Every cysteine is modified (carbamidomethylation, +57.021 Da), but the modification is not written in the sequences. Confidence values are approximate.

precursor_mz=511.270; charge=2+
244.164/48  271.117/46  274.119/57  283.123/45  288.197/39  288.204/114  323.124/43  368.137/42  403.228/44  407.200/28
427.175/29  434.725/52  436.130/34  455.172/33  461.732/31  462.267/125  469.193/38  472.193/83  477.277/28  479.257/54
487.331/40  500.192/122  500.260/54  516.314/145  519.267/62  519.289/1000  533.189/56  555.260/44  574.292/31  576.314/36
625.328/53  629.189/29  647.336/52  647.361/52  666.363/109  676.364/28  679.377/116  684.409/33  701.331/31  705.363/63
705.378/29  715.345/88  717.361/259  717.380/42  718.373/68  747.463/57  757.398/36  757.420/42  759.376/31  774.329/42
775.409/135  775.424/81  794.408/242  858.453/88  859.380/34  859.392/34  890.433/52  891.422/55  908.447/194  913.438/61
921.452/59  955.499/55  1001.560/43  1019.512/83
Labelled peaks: 288.204 = y2 +LR; 403.228 = y3 +D; 516.314 = y4 +L; 679.377 = y5 +Y; 794.408 = y6 +D; 908.447 = y7 +N; 890.433 = y7-H2O; 891.422 = y7-NH3
Potential peptides:
* LNDYLDLR, firm, 99%
Mods: none; Molecular formula: C45H72N12O15; Cleavages seen: 6 of 7; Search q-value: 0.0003; Measured neutral mass: 1020.525 Da

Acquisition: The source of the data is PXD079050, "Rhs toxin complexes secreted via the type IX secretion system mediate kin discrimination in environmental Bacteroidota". Organism of origin: Chryseobacterium nematophagum. The digestion used trypsin. Acquisition was done on timsTOF HT.